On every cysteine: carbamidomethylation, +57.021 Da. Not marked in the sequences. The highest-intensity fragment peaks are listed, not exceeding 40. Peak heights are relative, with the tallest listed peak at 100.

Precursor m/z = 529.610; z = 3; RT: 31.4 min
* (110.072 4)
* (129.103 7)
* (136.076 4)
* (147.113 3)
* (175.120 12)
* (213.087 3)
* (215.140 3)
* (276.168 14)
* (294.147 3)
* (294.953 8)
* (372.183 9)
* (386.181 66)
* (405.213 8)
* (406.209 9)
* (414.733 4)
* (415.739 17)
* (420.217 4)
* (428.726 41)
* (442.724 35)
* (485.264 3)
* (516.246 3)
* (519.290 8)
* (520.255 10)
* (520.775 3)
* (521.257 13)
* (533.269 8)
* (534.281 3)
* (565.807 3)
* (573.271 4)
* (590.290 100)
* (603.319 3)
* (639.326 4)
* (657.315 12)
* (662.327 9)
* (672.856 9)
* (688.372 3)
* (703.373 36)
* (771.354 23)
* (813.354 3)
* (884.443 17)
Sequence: [-17.0265]-QTVAHHNLLGQETR
Estimated probability: 99%
Other possibilities: none
Share of listed intensity explained: 68%
Backbone bonds with an ion: 10 of 13
Protein match: Cytoplasmic dynein 2 intermediate chain 1 (DYNC2I1, Q8WVS4)
Organism: Homo sapiens
Fragment matches:
590.290	y_5
386.181	b_7++
703.373	y_6
442.724	b_8++
771.354	b_7
884.443	b_8
276.168	y_2
175.120	y_1
657.315	b_6
520.255	b_5
533.269	y_4
405.213	y_3
110.072	imm H
573.271	y_5-NH3
294.147	b_3-H2O
516.246	y_4-NH3
534.281	y_9++
213.087	b_2

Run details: Origin (species): Homo sapiens. Digest: trypsin. The experiment used HCD for fragmentation.